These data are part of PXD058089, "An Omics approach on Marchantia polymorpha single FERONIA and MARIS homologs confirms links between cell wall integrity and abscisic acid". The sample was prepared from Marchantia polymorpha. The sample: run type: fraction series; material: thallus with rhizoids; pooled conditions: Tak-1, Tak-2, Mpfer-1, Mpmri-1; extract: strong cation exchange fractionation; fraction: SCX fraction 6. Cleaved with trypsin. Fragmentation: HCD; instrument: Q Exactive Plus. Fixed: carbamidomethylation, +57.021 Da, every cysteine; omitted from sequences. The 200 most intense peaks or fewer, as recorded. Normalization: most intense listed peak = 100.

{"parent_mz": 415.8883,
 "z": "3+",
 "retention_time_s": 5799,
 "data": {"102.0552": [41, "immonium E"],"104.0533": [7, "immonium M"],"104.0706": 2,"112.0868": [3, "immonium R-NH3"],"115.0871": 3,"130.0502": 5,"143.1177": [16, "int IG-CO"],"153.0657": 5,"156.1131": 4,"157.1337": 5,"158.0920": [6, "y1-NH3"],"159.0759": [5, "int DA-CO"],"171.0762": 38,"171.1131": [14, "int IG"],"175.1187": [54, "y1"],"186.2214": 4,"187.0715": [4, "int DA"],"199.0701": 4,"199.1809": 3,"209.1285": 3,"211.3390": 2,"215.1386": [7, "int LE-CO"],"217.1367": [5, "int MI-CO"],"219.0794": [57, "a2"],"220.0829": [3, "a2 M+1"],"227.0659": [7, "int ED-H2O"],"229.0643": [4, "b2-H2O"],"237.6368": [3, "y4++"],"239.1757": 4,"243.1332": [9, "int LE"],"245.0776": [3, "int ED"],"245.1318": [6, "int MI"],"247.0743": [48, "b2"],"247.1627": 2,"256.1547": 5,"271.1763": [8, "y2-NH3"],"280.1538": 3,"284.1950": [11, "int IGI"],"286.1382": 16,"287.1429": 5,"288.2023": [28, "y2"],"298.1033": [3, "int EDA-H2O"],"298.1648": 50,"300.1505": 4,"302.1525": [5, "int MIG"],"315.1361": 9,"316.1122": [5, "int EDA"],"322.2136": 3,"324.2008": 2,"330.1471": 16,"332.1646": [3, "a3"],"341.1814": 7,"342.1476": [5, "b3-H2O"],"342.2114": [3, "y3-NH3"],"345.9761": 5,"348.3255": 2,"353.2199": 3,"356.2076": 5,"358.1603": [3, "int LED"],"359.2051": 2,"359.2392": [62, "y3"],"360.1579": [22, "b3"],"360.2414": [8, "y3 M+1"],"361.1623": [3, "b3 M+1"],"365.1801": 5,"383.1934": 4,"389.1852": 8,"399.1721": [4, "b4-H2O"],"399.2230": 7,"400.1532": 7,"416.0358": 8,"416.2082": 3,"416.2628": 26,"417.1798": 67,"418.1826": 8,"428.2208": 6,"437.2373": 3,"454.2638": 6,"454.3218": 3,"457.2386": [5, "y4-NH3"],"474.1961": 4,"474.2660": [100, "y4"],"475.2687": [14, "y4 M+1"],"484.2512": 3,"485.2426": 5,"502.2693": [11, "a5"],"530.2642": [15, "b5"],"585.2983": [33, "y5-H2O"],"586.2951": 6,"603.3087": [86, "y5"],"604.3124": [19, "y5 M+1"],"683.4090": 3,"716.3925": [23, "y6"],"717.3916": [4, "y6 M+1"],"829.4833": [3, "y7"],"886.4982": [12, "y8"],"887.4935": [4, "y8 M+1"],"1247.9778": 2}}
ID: DMIGILEDAIR
Probability: 99%
Modifications: none
Chemical formula: C53H92N14O18S
Source protein: RuBisCO large subunit-binding protein subunit beta, chloroplastic (AXG93_3040s1370, A0A176VZV5)
Species: Marchantia polymorpha
Order taken from the database: D1-M2